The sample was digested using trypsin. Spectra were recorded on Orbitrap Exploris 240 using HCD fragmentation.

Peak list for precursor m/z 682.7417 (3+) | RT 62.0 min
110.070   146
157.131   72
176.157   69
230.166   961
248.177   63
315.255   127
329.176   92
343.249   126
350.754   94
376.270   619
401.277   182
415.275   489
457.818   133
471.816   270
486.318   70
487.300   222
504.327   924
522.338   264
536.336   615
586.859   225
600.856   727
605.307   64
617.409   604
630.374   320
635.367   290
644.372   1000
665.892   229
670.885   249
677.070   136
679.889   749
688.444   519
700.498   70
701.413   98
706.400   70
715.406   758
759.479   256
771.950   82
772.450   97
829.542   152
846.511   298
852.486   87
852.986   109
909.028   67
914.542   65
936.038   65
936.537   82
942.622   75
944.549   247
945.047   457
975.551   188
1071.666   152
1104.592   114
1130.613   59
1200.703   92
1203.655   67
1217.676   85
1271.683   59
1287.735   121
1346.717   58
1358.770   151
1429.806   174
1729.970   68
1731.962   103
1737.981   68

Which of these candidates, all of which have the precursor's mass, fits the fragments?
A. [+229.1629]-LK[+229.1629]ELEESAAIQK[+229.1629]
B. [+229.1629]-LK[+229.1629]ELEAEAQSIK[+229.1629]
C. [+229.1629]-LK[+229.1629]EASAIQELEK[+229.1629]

Option: A; peptide: [+229.1629]-LK[+229.1629]ELEESAAIQK[+229.1629]. For the b and y ions, the match counts are 28 for A, 14 for B and 8 for C.

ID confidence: 99%
Peak identities: 376.27 (y1) | 504.33 (y2) | 617.41 (y3) | 688.44 (y4) | 759.48 (y5) | 846.51 (y6) | 975.55 (y7) | 1104.59 (y8) | 1217.68 (y9) | 1346.72 (y10) | 852.49 (y11++) | 343.25 (b1) | 700.50 (b2) | 350.75 (b2++) | 829.54 (b3) | 415.28 (b3++) | 942.62 (b4) | 471.82 (b4++) | 1071.67 (b5) | 536.34 (b5++) | 1200.70 (b6) | 600.86 (b6++) | 1287.74 (b7) | 644.37 (b7++) | 1358.77 (b8) | 679.89 (b8++) | 1429.81 (b9) | 715.41 (b9++) | 771.95 (b10++) | 486.32 (y2-H2O) | 487.30 (y2-NH3) | 635.37 (b7-H2O++) | 670.89 (b8-H2O++) | 706.40 (b9-H2O++) | 315.26 (a1) | 677.07 (p-NH3+++) | 230.17 (cleaved tag) | 772.45 (b10++ isotope) | 852.99 (y11++ isotope)